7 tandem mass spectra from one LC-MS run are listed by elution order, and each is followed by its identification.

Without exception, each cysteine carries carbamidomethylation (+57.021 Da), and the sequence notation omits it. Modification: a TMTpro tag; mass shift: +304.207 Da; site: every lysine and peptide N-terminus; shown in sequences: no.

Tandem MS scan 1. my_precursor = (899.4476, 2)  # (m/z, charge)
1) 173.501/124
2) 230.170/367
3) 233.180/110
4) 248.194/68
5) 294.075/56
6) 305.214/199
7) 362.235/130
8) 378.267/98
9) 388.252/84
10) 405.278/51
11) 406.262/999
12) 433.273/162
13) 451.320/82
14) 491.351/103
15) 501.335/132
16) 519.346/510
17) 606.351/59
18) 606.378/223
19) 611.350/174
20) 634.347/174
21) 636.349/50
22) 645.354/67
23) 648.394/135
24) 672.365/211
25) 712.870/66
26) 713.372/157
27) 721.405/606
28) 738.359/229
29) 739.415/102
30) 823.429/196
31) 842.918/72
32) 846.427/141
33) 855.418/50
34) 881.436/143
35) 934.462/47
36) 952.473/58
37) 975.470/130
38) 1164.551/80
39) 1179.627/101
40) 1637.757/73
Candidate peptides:
  QGGSPDEPDCK (0.99)
Explained intensity: 23% | From protein: A kinase (PRKA) anchor protein 8-like (Akap8l, A0A9K3Y6N0) | Taxon: Rattus norvegicus
Interpreted peaks: {"305.214": "intact tag", "823.429": "y4", "611.350": "y2", "634.347": "b4", "433.273": "b1", "846.427": "b6", "975.470": "b7", "451.320": "y1", "1164.551": "y7", "606.351": "a4", "952.473": "y5", "405.278": "a1", "934.462": "y5-H2O"}

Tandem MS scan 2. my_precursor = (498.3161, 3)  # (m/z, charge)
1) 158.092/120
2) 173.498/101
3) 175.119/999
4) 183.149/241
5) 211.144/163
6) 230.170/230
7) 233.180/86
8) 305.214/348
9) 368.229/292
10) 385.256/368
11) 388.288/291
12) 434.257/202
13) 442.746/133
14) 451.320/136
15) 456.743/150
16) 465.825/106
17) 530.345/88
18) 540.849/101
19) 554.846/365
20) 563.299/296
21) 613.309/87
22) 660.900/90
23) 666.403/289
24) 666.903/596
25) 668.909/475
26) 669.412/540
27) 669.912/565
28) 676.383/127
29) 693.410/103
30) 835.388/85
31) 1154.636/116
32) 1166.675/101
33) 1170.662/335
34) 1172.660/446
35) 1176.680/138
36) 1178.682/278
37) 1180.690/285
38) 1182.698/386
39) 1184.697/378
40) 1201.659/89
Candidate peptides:
  EELKPIR (0.99)
Explained intensity: 32% | From protein: Carnitine O-palmitoyltransferase 1, liver isoform (Cpt1a, P32198) | Taxon: Rattus norvegicus
Interpreted peaks: {"175.119": "y1", "385.256": "y3", "554.846": "b4^2+", "305.214": "intact tag", "563.299": "b2", "368.229": "y3-NH3", "434.257": "b1", "676.383": "b3", "158.092": "y1-NH3", "465.825": "y5^2+", "530.345": "y6^2+"}

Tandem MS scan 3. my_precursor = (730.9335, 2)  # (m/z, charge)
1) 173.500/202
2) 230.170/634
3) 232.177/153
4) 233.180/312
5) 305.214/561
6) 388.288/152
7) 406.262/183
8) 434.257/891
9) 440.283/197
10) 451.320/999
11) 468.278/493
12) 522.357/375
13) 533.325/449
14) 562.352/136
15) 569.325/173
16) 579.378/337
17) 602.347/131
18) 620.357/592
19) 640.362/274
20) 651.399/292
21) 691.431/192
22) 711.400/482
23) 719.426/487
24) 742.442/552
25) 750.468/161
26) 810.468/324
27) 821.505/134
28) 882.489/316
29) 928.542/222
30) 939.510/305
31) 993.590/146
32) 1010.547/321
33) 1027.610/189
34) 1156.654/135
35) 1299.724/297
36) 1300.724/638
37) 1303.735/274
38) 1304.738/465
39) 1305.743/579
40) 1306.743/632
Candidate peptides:
  EVSVYQK (0.99)
Explained intensity: 46% | From protein: Ankyrin 3 (Ank3, A0ABK0M8U1) | Taxon: Rattus norvegicus
Interpreted peaks: {"451.320": "y1", "434.257": "b1", "620.357": "b3", "305.214": "intact tag", "742.442": "y3", "719.426": "b4", "533.325": "b2", "579.378": "y2", "1010.547": "b6", "882.489": "b5", "928.542": "y5", "691.431": "a4", "1027.610": "y6", "406.262": "a1", "562.352": "y2-NH3", "602.347": "b3-H2O"}

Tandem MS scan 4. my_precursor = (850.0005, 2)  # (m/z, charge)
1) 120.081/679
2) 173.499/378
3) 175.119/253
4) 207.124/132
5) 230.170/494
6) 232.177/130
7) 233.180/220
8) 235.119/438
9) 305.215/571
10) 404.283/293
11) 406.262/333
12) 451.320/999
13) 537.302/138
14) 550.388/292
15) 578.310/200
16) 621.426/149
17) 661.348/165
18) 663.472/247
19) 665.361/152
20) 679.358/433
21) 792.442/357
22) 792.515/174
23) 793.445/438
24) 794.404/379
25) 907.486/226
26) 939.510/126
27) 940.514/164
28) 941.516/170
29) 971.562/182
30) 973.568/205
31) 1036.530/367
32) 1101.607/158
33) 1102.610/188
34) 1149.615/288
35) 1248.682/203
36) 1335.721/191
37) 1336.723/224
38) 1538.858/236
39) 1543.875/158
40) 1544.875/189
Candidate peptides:
  TMQELELVK (0.99)
Explained intensity: 39% | From protein: GRIP and coiled-coil domain-containing protein 2 (Gcc2, D3ZZL9) | Taxon: Rattus norvegicus
Interpreted peaks: {"451.320": "y1", "305.215": "intact tag", "794.404": "b4", "1036.530": "b6", "406.262": "b1", "550.388": "y2", "1149.615": "b7", "663.472": "y3", "907.486": "b5", "1248.682": "b8", "792.515": "y4", "665.361": "b3", "537.302": "b2"}

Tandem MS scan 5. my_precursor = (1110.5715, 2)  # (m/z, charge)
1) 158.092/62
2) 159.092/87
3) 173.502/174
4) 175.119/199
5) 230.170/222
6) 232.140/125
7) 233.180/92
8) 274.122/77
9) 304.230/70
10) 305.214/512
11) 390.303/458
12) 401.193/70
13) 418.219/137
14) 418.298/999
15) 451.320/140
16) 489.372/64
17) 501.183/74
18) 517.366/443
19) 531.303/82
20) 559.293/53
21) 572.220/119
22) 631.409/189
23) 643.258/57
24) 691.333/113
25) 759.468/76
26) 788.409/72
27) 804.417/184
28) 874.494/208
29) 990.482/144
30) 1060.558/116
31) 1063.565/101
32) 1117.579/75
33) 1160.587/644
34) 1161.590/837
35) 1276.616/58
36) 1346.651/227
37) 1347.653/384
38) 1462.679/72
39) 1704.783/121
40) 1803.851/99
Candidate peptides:
  LVNQDADGIGEICLWGR (0.99)
Explained intensity: 76% | From protein: Long-chain-fatty-acid--CoA ligase ACSBG1 (Acsbg1, Q924N5) | Taxon: Rattus norvegicus
Interpreted peaks: {"418.298": "b1", "1161.590": "y10 isotope", "1160.587": "y10", "305.214": "intact tag", "390.303": "a1", "517.366": "b2", "1346.651": "y12", "874.494": "b5", "175.119": "y1", "631.409": "b3", "804.417": "y6", "990.482": "y8", "418.219": "y3", "232.140": "y2", "1060.558": "b7", "691.333": "y5", "159.092": "Imm-W", "531.303": "y4", "274.122": "IC internal", "759.468": "b4", "1117.579": "b8", "401.193": "y3-NH3", "489.372": "a2", "158.092": "y1-NH3"}

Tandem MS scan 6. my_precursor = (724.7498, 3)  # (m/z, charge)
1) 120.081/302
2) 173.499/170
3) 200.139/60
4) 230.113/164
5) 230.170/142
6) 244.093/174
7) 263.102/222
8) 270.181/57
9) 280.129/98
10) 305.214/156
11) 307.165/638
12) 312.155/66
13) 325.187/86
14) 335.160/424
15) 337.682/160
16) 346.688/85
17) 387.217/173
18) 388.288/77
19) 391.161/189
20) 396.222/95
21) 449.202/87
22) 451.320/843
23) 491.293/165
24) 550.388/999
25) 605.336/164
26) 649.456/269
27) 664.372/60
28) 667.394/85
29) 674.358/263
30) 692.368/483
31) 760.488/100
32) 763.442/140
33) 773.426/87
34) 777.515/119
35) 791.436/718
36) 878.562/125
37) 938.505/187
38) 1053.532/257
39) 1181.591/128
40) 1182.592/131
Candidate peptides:
  WNSVFDQLTQVVK (0.99)
Explained intensity: 73% | From protein: mitogen-activated protein kinase kinase (Map2k4, A0ABK0L269) | Taxon: Rattus norvegicus
Interpreted peaks: {"550.388": "y2", "451.320": "y1", "791.436": "b4", "692.368": "b3", "120.081": "Imm-F", "649.456": "y3", "674.358": "b3-H2O", "1053.532": "b6", "263.102": "FD internal", "391.161": "FDQ internal", "938.505": "b5", "244.093": "DQ internal", "491.293": "b1", "230.113": "TQ internal", "605.336": "b2", "305.214": "intact tag", "763.442": "a4", "1182.592": "b7 isotope", "1181.591": "b7", "878.562": "y5", "777.515": "y4", "760.488": "y4-NH3", "773.426": "b4-H2O", "449.202": "SVFD internal", "664.372": "a3"}

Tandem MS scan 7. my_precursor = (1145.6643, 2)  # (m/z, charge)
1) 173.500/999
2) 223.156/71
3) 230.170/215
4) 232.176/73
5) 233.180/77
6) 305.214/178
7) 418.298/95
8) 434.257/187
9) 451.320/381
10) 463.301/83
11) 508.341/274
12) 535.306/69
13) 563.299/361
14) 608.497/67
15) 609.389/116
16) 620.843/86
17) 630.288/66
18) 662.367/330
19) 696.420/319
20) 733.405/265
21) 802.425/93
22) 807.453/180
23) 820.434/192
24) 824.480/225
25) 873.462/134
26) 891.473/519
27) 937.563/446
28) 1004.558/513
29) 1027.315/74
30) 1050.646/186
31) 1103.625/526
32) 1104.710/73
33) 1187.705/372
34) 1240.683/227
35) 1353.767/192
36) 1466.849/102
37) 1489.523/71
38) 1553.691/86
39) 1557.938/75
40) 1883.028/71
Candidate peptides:
  EEVASALVHILQSTGK (0.99)
Explained intensity: 76% | From protein: Ras/Rap GTPase-activating protein SynGAP (Syngap1, Q9QUH6) | Taxon: Rattus norvegicus
Interpreted peaks: {"1103.625": "b8", "891.473": "b6", "1004.558": "b7", "937.563": "y6", "451.320": "y1", "1187.705": "y8", "563.299": "b2", "662.367": "b3", "696.420": "y4", "508.341": "y2", "733.405": "b4", "1240.683": "b9", "824.480": "y5", "1353.767": "b10", "820.434": "b5", "434.257": "b1", "1050.646": "y7", "807.453": "y5-NH3", "305.214": "intact tag", "873.462": "b6-H2O", "609.389": "y3", "1466.849": "b11", "802.425": "b5-H2O", "620.843": "b9^2+", "463.301": "LVHI internal", "1557.938": "y12", "535.306": "a2"}

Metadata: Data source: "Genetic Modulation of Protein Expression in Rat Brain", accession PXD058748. This sample is of Rattus norvegicus origin. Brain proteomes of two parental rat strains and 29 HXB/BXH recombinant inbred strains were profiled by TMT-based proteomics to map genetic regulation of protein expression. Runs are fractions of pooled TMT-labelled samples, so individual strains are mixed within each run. Recorded for this sample: material: whole brain. Proteins were digested with trypsin. Fragmentation by HCD; spectra measured on Orbitrap Fusion.